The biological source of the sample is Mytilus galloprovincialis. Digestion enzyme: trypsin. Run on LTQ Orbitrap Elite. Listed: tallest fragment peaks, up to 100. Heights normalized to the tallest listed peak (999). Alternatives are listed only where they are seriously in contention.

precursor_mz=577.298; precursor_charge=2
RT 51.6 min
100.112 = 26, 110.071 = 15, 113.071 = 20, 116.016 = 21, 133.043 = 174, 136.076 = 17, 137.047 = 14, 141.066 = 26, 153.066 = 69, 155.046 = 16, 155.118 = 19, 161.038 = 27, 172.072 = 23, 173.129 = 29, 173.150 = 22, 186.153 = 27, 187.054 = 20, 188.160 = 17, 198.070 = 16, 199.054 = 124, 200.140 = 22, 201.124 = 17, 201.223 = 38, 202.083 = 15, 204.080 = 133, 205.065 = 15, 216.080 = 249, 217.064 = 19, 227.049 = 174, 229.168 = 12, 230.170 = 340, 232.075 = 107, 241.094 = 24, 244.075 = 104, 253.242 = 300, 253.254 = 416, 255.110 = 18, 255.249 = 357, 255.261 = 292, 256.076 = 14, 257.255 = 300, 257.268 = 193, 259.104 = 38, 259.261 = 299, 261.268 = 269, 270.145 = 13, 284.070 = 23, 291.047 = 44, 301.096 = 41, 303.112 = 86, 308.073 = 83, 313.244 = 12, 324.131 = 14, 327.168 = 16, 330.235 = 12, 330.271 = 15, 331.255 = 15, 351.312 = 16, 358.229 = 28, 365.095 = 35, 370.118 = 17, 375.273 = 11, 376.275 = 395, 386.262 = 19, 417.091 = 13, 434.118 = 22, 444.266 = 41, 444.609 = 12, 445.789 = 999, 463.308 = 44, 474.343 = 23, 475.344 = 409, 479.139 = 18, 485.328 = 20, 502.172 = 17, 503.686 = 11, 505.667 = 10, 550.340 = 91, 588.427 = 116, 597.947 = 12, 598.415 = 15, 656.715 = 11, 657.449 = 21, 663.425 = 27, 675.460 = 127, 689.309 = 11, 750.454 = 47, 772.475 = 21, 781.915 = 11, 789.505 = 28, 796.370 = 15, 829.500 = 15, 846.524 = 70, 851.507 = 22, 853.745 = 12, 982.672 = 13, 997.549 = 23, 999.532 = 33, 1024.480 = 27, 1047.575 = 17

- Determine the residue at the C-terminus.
  Lysine, written K.

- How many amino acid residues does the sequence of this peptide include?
  Residues: 8.

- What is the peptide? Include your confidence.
  #1 C(+57.02)M(+15.99)GNSIVK(+229.16), probability 0.99

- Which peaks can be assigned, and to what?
  133.043,a1
230.170,whole tag
244.075,b2-CH4SO
301.096,b3-CH4SO
308.073,b2
365.095,b3
376.275,y1
475.344,y2
479.139,b4
502.172,b5-CH4SO
588.427,y3
657.449,y4-H2O
675.460,y4
772.475,y5-NH3
789.505,y5
829.500,y6-NH3
846.524,y6

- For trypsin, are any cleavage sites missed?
  No missed sites.